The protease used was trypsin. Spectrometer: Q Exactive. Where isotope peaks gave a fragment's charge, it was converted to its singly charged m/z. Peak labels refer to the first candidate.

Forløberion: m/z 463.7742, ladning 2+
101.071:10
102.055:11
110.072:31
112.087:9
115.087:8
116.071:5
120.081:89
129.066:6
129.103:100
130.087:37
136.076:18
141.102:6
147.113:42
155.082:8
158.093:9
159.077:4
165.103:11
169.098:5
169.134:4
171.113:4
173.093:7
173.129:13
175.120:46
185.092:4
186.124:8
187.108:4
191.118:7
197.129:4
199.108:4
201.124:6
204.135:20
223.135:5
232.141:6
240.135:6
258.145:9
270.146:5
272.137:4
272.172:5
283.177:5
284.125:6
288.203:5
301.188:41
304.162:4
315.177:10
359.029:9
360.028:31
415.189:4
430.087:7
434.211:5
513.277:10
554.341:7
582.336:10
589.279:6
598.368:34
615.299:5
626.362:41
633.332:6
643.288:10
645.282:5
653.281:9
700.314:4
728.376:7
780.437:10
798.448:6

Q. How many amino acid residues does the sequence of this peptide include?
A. Length: 9 residues.

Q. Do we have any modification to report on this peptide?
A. Negative.

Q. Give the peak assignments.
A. 147.113: y1, 204.135: y2, 301.188: y3, 159.077: b2, 315.177: b3, 513.277: b5, 626.362: b6, 780.437: b8, 129.103: y1-H2O, 130.087: y1-NH3, 186.124: y2-H2O, 187.108: y2-NH3, 283.177: y3-H2O, 598.368: a6, 112.087: Imm-R-NH3

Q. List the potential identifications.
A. {"TGRPTLPGK": "99%"}